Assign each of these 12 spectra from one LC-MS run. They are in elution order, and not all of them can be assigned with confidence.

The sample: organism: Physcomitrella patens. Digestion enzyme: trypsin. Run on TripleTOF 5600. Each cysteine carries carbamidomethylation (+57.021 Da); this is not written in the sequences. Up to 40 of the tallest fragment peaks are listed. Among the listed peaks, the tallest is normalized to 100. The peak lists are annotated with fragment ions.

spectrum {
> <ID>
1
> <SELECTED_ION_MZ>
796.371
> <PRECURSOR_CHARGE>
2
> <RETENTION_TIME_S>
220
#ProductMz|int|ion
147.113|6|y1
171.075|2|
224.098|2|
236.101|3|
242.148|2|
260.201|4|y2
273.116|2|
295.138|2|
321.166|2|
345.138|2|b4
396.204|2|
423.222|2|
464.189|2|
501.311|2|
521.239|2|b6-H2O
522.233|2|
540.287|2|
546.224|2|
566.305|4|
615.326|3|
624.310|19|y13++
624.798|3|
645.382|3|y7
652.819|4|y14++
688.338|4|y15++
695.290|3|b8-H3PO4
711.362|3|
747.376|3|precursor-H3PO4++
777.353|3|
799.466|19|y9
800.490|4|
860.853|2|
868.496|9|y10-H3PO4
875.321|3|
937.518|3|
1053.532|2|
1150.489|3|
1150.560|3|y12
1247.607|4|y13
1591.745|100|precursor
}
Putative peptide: ESAGPPSS[Phospho]PGGSGALLK
Confidence: 95%

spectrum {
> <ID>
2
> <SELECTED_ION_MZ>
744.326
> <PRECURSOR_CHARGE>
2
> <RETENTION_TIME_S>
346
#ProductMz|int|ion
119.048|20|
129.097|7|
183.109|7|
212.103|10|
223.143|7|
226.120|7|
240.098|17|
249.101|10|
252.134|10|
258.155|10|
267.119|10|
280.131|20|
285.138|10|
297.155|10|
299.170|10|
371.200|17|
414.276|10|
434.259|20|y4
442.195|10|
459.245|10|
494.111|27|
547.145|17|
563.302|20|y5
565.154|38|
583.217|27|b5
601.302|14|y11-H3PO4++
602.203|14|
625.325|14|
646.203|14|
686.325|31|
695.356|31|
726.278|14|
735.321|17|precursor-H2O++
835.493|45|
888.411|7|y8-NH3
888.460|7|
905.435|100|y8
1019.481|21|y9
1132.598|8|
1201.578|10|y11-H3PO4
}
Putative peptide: TSS[Phospho]LNPNMESSLK
Confidence: 65%
Not ruled out: T[Phospho]SSLNPNMESSLK, 10%; TS[Phospho]SLNPNMESSLK, 10%

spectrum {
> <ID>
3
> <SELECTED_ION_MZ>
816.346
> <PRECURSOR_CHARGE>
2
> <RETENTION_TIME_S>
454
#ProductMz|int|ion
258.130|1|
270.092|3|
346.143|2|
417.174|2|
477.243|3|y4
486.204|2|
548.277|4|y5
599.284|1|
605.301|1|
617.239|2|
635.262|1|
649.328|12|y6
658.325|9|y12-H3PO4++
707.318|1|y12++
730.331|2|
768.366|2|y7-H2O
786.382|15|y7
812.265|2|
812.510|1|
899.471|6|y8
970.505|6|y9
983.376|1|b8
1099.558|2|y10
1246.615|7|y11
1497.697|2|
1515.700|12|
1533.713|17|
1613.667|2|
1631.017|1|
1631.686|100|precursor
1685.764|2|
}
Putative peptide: MSS[Phospho]FEALHTATNSR
Confidence: 98%

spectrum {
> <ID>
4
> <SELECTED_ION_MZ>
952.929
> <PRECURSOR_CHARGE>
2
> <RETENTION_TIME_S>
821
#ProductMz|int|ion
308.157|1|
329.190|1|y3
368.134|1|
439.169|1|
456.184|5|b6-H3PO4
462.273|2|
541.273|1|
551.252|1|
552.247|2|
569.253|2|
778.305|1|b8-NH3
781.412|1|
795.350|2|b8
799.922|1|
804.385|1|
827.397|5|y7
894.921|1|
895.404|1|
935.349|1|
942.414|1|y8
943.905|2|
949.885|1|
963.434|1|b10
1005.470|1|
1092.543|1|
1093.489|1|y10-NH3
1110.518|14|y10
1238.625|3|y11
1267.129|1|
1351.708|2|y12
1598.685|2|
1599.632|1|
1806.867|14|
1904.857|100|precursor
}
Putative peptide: S[Phospho]GNSGALKPADSTFYGPR
Confidence: 60%
Not ruled out: SGNS[Phospho]GALKPADSTFYGPR, 30%

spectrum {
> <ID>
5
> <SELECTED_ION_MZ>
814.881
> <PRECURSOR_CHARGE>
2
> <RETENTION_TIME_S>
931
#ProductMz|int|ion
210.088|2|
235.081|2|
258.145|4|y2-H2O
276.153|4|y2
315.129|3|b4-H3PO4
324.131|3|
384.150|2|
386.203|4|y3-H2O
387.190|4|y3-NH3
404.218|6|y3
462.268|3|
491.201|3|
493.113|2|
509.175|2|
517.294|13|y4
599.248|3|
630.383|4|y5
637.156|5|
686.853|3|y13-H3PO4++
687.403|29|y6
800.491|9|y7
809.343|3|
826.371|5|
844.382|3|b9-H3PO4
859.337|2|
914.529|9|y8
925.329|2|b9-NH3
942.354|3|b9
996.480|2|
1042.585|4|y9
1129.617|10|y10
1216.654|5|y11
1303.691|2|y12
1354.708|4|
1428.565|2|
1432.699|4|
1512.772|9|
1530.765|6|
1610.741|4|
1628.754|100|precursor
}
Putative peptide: GTS[Phospho]SSSQNIGLLQEK
Confidence: 75%
Not ruled out: GTSS[Phospho]SSQNIGLLQEK, 15%; GT[Phospho]SSSSQNIGLLQEK, 10%

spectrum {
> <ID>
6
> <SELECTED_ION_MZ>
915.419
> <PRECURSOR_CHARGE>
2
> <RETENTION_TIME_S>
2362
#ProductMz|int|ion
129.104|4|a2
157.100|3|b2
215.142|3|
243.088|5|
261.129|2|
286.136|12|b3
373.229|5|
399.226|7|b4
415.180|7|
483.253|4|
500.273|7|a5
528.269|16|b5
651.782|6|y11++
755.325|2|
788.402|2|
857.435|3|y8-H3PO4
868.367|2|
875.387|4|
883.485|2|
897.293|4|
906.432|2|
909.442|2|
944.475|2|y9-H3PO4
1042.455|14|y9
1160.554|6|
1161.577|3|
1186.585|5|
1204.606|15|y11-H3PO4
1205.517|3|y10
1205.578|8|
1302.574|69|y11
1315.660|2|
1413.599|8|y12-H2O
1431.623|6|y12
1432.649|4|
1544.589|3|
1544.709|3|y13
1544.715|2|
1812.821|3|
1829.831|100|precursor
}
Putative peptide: GVEIEPYSSLNTS[Phospho]PTR
Confidence: 60%
Not ruled out: GVEIEPYSSLNTSPT[Phospho]R, 10%; GVEIEPYSSLNT[Phospho]SPTR, 10%; GVEIEPYSS[Phospho]LNTSPTR, 5%

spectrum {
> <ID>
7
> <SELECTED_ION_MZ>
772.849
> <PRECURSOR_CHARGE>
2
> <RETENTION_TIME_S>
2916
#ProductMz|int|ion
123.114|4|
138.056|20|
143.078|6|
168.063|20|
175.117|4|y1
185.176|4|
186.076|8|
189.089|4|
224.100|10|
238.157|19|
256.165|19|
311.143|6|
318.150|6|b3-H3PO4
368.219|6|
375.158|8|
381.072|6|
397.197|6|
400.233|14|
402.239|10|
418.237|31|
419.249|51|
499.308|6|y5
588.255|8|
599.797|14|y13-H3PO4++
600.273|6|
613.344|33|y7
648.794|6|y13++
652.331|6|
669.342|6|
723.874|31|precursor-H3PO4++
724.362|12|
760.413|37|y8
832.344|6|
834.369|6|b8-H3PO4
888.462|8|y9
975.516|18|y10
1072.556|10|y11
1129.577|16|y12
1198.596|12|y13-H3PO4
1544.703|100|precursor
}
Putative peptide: TFS[Phospho]GPSQFGGGGPLR
Confidence: 98%

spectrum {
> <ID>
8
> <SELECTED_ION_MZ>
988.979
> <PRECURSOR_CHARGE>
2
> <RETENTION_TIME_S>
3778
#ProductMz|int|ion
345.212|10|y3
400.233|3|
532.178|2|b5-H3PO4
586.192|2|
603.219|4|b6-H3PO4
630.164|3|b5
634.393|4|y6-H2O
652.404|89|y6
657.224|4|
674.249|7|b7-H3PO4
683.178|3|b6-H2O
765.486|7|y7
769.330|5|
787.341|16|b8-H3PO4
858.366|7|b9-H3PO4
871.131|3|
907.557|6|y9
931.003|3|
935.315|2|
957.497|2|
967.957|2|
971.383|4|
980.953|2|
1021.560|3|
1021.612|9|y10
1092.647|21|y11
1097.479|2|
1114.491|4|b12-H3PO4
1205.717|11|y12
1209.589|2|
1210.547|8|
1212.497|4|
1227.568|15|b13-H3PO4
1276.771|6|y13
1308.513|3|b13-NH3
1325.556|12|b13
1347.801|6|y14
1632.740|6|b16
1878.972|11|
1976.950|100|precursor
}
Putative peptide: S[Phospho]SNNM[Oxidation]AAIANAALPPLPTK
Confidence: 70%
Not ruled out: SS[Phospho]NNM[Oxidation]AAIANAALPPLPTK, 30%

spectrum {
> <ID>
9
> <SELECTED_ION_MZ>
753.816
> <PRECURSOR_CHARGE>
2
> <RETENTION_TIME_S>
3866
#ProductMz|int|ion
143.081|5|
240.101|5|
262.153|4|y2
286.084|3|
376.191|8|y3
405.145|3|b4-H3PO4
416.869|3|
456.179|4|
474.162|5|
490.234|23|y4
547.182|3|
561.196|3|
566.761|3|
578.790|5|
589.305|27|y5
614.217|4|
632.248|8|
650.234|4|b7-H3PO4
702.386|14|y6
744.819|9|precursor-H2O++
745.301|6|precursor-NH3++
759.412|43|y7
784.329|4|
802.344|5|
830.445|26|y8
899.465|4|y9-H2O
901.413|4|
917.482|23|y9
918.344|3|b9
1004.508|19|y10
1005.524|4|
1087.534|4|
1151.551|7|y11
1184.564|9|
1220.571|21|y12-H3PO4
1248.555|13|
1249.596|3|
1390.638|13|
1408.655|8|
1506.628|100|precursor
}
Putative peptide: TSS[Phospho]M[Oxidation]SSAGLVNNSR
Confidence: 70%
Not ruled out: T[Phospho]SSM[Oxidation]SSAGLVNNSR, 15%; TS[Phospho]SM[Oxidation]SSAGLVNNSR, 10%

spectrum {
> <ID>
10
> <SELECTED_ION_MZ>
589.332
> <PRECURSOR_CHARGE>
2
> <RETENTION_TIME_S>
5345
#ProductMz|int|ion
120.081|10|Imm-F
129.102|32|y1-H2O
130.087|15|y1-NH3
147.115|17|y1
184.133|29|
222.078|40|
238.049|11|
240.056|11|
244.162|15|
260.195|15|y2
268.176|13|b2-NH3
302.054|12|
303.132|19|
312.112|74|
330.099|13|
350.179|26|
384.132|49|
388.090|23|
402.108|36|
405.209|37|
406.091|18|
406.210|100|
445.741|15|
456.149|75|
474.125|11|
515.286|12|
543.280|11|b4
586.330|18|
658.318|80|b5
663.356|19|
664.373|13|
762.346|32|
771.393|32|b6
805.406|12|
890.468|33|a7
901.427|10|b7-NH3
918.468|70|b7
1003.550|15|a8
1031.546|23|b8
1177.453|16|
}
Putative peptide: KREEDIFIK
Confidence: 99%

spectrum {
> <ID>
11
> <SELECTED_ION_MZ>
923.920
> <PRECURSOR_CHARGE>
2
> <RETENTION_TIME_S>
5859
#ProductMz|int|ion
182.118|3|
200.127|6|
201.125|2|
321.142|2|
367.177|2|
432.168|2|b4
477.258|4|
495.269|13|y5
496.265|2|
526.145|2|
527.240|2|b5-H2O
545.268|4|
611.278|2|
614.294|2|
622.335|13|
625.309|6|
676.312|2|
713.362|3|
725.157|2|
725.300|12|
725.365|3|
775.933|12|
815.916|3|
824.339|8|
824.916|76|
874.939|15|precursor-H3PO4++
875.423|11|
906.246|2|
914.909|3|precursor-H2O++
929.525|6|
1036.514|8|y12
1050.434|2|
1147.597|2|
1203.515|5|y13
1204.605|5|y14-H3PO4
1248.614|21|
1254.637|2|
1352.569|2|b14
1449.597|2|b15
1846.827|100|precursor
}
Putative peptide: TSDQLVS[Phospho]PGSGSGVPGGHK
Confidence: 90%

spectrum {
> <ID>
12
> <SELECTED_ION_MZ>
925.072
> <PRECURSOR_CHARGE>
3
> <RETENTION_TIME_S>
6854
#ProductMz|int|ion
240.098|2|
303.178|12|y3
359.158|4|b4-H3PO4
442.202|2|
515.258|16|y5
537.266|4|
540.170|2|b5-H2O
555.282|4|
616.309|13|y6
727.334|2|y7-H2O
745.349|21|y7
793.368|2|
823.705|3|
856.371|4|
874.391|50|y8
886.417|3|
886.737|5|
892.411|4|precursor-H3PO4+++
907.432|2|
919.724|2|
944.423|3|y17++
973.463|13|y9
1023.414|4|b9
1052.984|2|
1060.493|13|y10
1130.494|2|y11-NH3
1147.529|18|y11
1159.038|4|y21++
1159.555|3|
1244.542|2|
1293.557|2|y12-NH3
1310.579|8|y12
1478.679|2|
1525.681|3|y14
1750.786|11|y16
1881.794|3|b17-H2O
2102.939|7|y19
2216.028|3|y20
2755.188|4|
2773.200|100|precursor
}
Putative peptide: TS[Phospho]STTLSQHPQSQYSSVEETPDGAR
Confidence: 45%
Not ruled out: TSS[Phospho]TTLSQHPQSQYSSVEETPDGAR, 30%; T[Phospho]SSTTLSQHPQSQYSSVEETPDGAR, 15%; TSST[Phospho]TLSQHPQSQYSSVEETPDGAR, 5%